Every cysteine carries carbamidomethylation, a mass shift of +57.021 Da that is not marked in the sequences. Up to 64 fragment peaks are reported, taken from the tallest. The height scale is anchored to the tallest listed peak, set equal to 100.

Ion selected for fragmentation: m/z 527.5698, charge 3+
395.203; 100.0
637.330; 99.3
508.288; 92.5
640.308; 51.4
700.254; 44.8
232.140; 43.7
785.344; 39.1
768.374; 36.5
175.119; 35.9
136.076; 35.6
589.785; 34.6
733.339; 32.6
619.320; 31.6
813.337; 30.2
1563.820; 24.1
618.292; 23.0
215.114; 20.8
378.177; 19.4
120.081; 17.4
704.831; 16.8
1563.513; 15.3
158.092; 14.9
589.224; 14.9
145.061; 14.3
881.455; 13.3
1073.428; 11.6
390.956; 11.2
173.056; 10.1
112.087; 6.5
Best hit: no peptide assigned

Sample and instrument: Taxonomy: Rattus norvegicus. Sample conditions: method: nanoLC-MS/MS, data-dependent acquisition, label-free. Peptides were produced with trypsin as the protease.